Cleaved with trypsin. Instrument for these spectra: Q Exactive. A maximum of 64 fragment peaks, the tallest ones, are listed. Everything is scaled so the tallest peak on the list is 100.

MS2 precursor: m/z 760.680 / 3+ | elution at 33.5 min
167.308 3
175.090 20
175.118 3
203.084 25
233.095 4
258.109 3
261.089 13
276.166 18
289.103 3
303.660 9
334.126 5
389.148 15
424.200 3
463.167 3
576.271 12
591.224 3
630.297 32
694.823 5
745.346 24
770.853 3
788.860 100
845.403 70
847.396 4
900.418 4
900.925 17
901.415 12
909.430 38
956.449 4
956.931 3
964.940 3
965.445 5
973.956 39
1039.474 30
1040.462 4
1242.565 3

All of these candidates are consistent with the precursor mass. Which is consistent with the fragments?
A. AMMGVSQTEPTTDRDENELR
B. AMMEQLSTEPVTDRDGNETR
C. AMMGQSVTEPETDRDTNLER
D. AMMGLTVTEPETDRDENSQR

The answer is B. Ion types: b and y; matched: 5 for A, 17 for B, 5 for C and 6 for D.

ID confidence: 99%
Annotated peaks: 175.09 [a2], 175.12 [y1], 203.08 [b2], 233.10 [int ME-CO], 258.11 [int EQ], 261.09 [int ME], 276.17 [y2], 334.13 [b3], 389.15 [int MEQ], 424.20 [y7++], 463.17 [b4], 576.27 [y5], 591.22 [b5], 630.30 [y11++], 694.82 [y12++], 745.35 [y13++], 788.86 [y14++], 845.40 [y15++], 847.40 [y7], 900.42 [y16-H2O++], 900.93 [y16-NH3++], 909.43 [y16++], 964.94 [y17-H2O++], 965.45 [y17-NH3++], 973.96 [y17++], 1039.47 [y18++], 1242.57 [y11-NH3]